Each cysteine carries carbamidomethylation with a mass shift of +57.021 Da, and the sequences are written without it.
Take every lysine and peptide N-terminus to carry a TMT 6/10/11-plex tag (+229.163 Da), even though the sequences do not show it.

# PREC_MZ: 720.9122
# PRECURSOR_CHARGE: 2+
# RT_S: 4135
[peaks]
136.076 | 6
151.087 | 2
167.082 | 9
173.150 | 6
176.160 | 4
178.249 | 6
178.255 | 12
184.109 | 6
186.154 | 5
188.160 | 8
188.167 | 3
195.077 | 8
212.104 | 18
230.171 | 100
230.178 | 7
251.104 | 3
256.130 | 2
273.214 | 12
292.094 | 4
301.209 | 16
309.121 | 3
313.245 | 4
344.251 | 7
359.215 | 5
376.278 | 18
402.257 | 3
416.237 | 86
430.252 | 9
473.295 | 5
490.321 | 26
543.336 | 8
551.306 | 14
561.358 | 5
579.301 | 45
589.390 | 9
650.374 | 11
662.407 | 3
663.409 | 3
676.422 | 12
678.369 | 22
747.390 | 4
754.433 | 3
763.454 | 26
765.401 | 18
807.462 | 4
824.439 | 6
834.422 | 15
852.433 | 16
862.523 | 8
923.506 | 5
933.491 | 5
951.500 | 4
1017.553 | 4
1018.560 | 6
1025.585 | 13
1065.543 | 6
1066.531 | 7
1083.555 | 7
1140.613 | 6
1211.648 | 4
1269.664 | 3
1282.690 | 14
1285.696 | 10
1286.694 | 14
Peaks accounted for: 230.17 (cleaved tag); 416.24 (b2); 579.30 (b3); 490.32 (y2); 763.45 (y5); 678.37 (b4); 376.28 (y1); 765.40 (b5); 852.43 (b6); 301.21 (b1); 834.42 (b6-H2O); 551.31 (a3); 1025.59 (y7); 676.42 (y4); 273.21 (a1); 650.37 (a4); 589.39 (y3); 862.52 (y6); 824.44 (a6); 1065.54 (b8); 136.08 (Y immonium); 1140.61 (y8); 933.49 (b7-H2O); 923.51 (a7); 473.30 (y2-NH3); 747.39 (b5-H2O); 951.50 (b7)
First choice: ADYVSSVNK
Confidence: 0.99
Mass error: +5.0 ppm
Explained intensity: 69%
Bond coverage: 8 of 8
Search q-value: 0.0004
From protein: Uncharacterized protein (Dhaf_2923, B8FYM3)
Position in protein: 340-348
Taxon: Desulfitobacterium hafniense
Order taken from the database: none

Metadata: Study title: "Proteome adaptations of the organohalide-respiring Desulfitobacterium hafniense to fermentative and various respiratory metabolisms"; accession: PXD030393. The sample is from Desulfitobacterium hafniense DCB-2. The sample: strain: DCB-2; material: cells; extract: OFF-Gel peptide fraction; fraction: 06. Digestion: trypsin. Fragmentation by HCD; spectra measured on Orbitrap Fusion Lumos.